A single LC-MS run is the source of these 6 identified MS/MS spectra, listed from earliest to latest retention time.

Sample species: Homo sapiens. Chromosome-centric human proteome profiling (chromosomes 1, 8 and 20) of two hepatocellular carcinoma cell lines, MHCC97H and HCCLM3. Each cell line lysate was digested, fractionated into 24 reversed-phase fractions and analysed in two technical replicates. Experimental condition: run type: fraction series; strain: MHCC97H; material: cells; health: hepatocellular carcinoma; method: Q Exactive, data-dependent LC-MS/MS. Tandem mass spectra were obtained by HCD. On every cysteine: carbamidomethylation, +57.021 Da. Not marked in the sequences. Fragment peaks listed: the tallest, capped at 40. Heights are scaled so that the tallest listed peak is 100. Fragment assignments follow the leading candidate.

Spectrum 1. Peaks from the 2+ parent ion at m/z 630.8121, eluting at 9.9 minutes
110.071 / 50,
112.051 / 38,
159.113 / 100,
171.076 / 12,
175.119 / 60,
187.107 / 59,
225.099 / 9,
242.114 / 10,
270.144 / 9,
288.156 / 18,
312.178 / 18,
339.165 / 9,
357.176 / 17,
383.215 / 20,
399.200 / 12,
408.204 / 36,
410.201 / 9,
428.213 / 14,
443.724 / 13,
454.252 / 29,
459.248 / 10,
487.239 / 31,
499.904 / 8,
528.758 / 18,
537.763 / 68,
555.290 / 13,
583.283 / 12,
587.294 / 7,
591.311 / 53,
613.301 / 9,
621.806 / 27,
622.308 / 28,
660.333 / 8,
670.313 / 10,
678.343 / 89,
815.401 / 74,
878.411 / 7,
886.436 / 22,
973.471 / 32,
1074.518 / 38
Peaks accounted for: 175.119 is y1, 312.178 is y2, 383.215 is y3, 454.252 is y4, 591.311 is y5, 678.343 is y6, 815.401 is y7, 408.204 is y7++, 886.436 is y8, 443.724 is y8++, 973.471 is y9, 487.239 is y9++, 1074.518 is y10, 537.763 is y10++, 587.294 is y11++, 187.107 is b2, 288.156 is b3, 583.283 is b6, 670.313 is b7, 878.411 is b9, 660.333 is y6-H2O, 399.200 is y7-H2O++, 528.758 is y10-H2O++, 270.144 is b3-H2O, 357.176 is b4-H2O, 428.213 is b5-H2O, 159.113 is a2, 555.290 is a6, 621.806 is prec-H2O++, 225.099 is int(HS), 110.071 is imm H, 622.308 is prec-H2O++ iso1
Match: SVTSAHSHAAHR (confidence 99%)

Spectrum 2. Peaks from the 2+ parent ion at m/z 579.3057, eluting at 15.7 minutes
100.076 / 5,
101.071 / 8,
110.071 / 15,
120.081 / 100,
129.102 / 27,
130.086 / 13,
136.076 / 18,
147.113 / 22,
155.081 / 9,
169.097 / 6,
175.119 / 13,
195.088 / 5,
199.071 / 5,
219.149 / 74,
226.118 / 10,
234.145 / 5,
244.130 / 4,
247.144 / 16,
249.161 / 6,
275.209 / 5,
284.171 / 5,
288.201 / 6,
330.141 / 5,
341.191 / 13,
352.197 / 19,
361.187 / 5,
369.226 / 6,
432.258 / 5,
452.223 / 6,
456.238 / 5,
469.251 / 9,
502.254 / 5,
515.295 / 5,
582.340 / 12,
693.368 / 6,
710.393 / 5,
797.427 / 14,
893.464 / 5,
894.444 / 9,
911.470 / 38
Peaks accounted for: 147.113 is y1, 284.171 is y2, 341.191 is y3, 469.251 is y4, 582.340 is y5, 710.393 is y6, 797.427 is y7, 911.470 is y8, 456.238 is y8++, 247.144 is b2, 361.187 is b3, 129.102 is y1-H2O, 130.086 is y1-NH3, 452.223 is y4-NH3, 693.368 is y6-NH3, 893.464 is y8-H2O, 894.444 is y8-NH3, 219.149 is a2, 195.088 is int(GH), 330.141 is int(NSQ), 101.071 is imm Q, 110.071 is imm H, 120.081 is imm F
Match: FVNSQIQGHK (confidence 99%)

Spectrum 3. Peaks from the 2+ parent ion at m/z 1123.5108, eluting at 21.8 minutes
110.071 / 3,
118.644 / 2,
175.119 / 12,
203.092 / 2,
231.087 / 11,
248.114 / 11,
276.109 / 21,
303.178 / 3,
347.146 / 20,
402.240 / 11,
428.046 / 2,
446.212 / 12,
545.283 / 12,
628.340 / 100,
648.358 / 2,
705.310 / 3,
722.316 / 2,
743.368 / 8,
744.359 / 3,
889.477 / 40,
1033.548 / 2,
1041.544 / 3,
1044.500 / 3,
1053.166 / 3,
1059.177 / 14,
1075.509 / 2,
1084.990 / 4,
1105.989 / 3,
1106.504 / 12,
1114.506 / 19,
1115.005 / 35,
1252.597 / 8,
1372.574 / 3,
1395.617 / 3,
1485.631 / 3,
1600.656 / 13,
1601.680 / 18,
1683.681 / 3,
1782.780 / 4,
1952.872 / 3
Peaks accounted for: 175.119 is y1, 303.178 is y2, 402.240 is y3, 628.340 is y5, 743.368 is y6, 1041.544 is y9, 1395.617 is y12, 1782.780 is y15, 1952.872 is y17, 276.109 is b2-H2O, 347.146 is b3-H2O, 446.212 is b4-H2O, 545.283 is b5-H2O, 705.310 is b6-H2O, 1372.574 is b12-H2O, 1485.631 is b13-H2O, 1600.656 is b14-H2O, 1601.680 is b14-NH3, 1114.506 is prec-H2O++, 1115.005 is prec-NH3++, 110.071 is imm H
Match: (+42.01)-NHAVVCQGCHNAIDPEVQR (confidence 99%)

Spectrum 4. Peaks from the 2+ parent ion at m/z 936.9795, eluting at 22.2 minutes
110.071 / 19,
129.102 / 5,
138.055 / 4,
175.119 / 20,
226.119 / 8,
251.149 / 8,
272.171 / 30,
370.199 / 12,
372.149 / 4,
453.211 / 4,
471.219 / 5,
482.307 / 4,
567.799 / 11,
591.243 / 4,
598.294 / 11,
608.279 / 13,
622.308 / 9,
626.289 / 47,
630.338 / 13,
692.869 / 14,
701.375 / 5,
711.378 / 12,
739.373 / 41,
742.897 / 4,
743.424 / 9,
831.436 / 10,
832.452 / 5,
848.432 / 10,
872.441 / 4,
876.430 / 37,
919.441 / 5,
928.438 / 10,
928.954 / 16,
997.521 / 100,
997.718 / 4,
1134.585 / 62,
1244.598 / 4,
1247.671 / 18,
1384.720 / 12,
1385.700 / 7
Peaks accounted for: 175.119 is y1, 630.338 is y5, 701.375 is y6, 997.521 is y9, 1134.585 is y10, 567.799 is y10++, 1247.671 is y11, 1384.720 is y12, 692.869 is y12++, 626.289 is b7, 739.373 is b8, 876.430 is b9, 622.308 is b13++, 372.149 is b5-H2O, 471.219 is b6-H2O, 608.279 is b7-H2O, 598.294 is a7, 711.378 is a8, 848.432 is a9, 226.119 is int(PQ), 251.149 is int(HI), 110.071 is imm H
Match: SGGSTVHIHPQAAPVVCR (confidence 90%)

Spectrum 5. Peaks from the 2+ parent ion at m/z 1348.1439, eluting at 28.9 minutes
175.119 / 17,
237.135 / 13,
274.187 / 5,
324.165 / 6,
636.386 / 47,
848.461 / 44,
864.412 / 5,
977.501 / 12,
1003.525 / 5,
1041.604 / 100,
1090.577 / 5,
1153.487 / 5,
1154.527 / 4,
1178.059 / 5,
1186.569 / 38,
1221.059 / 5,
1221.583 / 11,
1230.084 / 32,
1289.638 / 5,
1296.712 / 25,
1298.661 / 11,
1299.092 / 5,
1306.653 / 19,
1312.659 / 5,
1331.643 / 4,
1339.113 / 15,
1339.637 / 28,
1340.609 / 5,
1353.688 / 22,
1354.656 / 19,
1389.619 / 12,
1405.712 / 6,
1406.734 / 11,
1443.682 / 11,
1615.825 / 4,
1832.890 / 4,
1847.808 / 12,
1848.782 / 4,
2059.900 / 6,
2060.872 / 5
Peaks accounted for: 175.119 is y1, 274.187 is y2, 636.386 is y5, 848.461 is y7, 977.501 is y8, 1090.577 is y9, 1306.653 is y11, 1405.712 is y12, 1186.569 is y21++, 1230.084 is y22++, 237.135 is b2, 324.165 is b3, 864.412 is b9, 1153.487 is b11, 1389.619 is b13, 1847.808 is b17, 2059.900 is b19, 1289.638 is y11-NH3, 1178.059 is y21-NH3++, 1221.059 is y22-H2O++, 1221.583 is y22-NH3++, 1339.113 is prec-H2O++, 1339.637 is prec-NH3++
Match: VHSPSGAVEECHVSELEPDKYAVR (confidence 99%)

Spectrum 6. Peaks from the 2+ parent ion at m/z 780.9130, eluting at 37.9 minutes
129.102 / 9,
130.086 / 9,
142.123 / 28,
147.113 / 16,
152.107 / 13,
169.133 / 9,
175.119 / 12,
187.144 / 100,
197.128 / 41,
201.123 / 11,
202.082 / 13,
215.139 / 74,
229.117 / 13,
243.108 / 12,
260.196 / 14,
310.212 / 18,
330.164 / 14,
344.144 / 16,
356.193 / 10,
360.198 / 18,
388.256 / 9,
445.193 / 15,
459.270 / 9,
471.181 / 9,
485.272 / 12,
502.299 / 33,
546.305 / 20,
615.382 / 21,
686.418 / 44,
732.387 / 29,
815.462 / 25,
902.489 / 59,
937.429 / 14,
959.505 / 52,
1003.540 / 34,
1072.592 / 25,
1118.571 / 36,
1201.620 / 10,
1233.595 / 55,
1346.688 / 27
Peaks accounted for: 147.113 is y1, 260.196 is y2, 388.256 is y3, 502.299 is y4, 615.382 is y5, 686.418 is y6, 815.462 is y7, 902.489 is y8, 1003.540 is y9, 1118.571 is y10, 1233.595 is y11, 1346.688 is y12, 215.139 is b2, 129.102 is y1-H2O, 130.086 is y1-NH3, 485.272 is y4-NH3, 197.128 is b2-H2O, 310.212 is b3-H2O, 187.144 is a2, 201.123 is int(LD-CO), 229.117 is int(LD), 243.108 is int(NQ), 330.164 is int(TLD), 344.144 is int(LDD), 356.193 is int(LNQ), 445.193 is int(TLDD)
Match: LTLDDTSEALNQLK (confidence 99%)